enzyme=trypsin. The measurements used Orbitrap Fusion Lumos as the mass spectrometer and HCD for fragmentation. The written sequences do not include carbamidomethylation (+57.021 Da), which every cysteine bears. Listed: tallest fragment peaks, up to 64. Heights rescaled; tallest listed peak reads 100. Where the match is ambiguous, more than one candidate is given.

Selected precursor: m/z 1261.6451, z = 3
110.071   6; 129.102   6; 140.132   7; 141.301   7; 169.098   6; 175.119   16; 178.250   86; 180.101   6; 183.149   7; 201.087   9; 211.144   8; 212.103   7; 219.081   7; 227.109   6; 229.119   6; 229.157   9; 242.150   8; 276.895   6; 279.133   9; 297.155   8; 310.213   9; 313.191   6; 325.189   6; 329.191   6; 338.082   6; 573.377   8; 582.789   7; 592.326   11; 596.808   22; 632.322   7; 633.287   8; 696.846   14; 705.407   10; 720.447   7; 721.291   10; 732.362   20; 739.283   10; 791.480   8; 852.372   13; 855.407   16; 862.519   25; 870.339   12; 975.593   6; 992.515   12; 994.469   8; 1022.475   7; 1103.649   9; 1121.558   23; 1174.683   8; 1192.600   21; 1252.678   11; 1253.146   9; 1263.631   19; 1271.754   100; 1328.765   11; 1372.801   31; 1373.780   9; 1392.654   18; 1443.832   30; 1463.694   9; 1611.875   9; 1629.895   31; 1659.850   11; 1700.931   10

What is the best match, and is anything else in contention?
#1 VVAGQHLSEAEAAEAMDIIM[+15.9949]AGEATPAQIAAFLTALR (prob. 85%)
#2 VVAGQHLSEAEAAEAM[+15.9949]DIIMAGEATPAQIAAFLTALR (prob. 10%)

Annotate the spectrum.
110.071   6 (immonium H); 129.102   6 (?); 140.132   7 (?); 141.301   7 (?); 169.098   6 (internal-PA); 175.119   16 (y1); 178.250   86 (?); 180.101   6 (?); 183.149   7 (?); 201.087   9 (internal-EA); 211.144   8 (?); 212.103   7 (?); 219.081   7 (internal-M[+15.9949]A); 227.109   6 (?); 229.119   6 (internal-DI); 229.157   9 (?); 242.150   8 (internal-QI); 276.895   6 (?); 279.133   9 (?); 297.155   8 (internal-PAQ); 310.213   9 (?); 313.191   6 (internal-AQI); 325.189   6 (?); 329.191   6 (?); 338.082   6 (?); 573.377   8 (y5); 582.789   7 (?); 592.326   11 (b6); 596.808   22 (b12 2+); 632.322   7 (b13 2+); 633.287   8 (?); 696.846   14 (b14 2+); 705.407   10 (b7); 720.447   7 (y6); 721.291   10 (?); 732.362   20 (b15 2+); 739.283   10 (?); 791.480   8 (y7); 852.372   13 (?); 855.407   16 (b17 2+); 862.519   25 (y8); 870.339   12 (?); 975.593   6 (y9); 992.515   12 (b10); 994.469   8 (?); 1022.475   7 (?); 1103.649   9 (y10); 1121.558   23 (b11); 1174.683   8 (y11); 1192.600   21 (b12); 1252.678   11 (?); 1253.146   9 (?); 1263.631   19 (b13); 1271.754   100 (y12); 1328.765   11 (?); 1372.801   31 (y13); 1373.780   9 (?); 1392.654   18 (b14); 1443.832   30 (y14); 1463.694   9 (b15); 1611.875   9 (y16-H2O); 1629.895   31 (y16); 1659.850   11 (?); 1700.931   10 (y17)

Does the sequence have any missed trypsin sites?
There are none.